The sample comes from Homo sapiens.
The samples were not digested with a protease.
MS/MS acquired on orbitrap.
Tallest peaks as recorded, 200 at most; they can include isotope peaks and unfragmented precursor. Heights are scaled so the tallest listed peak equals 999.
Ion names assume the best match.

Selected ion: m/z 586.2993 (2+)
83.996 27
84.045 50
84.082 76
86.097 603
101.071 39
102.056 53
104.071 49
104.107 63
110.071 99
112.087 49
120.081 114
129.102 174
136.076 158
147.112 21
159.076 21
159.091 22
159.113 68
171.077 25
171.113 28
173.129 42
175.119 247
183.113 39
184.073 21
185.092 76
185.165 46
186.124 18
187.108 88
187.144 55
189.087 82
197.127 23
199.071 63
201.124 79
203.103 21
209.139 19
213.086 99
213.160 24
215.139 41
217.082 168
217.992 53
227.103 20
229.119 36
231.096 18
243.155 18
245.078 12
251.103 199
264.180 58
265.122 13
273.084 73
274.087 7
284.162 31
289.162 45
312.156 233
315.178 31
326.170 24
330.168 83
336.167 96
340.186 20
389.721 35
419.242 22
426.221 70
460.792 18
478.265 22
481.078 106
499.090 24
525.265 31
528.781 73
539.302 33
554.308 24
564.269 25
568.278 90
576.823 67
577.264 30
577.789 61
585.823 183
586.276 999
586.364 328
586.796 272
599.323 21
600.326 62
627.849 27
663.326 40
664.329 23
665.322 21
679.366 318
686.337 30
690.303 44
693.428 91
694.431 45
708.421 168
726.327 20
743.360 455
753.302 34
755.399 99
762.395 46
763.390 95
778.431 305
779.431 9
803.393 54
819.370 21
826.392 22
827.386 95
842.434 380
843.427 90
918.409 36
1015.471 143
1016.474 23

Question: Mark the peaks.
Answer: y1 +R = 175.119, y2 +N = 289.162, y3 +H = 426.221, y4 +L = 539.302, y5 +M(ox) = 686.337, y6 +G = 743.360, y7 +V = 842.434, y8^2 +I = 478.265, y9^2 +T = 528.781, b2 +DT = 217.082, b3 +I = 330.168, y6-CH4SO = 679.366, y6-NH3 = 726.327, y7-CH4SO = 778.431, b2-H2O = 199.071, b3-H2O = 312.156, a2 = 189.087, p-NH3^2 = 577.789, immonium L/I = 86.097, immonium H = 110.071, immonium R-NH3 = 112.087, y7-CH4SO iso1 = 779.431

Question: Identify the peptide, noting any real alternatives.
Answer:
- DTIVGM(ox)LHNR [firm]